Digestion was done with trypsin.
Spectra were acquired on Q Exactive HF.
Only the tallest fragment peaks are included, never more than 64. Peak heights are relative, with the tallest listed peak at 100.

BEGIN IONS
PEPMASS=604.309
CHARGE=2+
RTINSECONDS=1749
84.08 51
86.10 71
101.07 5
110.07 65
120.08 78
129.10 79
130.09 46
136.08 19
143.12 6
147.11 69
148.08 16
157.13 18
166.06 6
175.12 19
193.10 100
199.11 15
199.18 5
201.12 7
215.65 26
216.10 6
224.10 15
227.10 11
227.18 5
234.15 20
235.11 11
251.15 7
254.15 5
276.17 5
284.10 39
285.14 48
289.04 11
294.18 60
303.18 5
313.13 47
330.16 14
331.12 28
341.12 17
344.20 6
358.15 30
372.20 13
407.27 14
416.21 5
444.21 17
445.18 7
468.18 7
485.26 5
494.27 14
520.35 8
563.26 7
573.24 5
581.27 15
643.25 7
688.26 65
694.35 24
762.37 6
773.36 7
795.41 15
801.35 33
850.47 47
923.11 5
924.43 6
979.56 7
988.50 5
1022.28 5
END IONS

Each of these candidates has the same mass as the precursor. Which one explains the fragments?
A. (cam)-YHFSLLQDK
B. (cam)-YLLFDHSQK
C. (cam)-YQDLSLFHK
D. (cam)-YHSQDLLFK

Best fit: D
For the b and y ions, the match counts are 4 for A, 2 for B, 3 for C and 11 for D.

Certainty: very likely
Peak assignments:
* 84.08 = imm K-NH3
* 86.10 = imm L/I
* 101.07 = imm Q
* 110.07 = imm H
* 120.08 = imm F
* 129.10 = y_1-H2O
* 130.09 = y_1-NH3
* 136.08 = imm Y
* 147.11 = y_1
* 193.10 = a_1
* 199.18 = int(LL-CO)
* 216.10 = int(SQ)
* 227.18 = int(LL)
* 276.17 = y_2-H2O
* 294.18 = y_2
* 330.16 = a_2
* 331.12 = int(SQD)
* 358.15 = b_2
* 407.27 = y_3
* 444.21 = int(SQDL)
* 445.18 = b_3
* 468.18 = int(HSQD)
* 485.26 = y_8-H2O++
* 494.27 = y_8++
* 520.35 = y_4
* 573.24 = b_4
* 688.26 = b_5
* 773.36 = a_6
* 801.35 = b_6
* 850.47 = y_7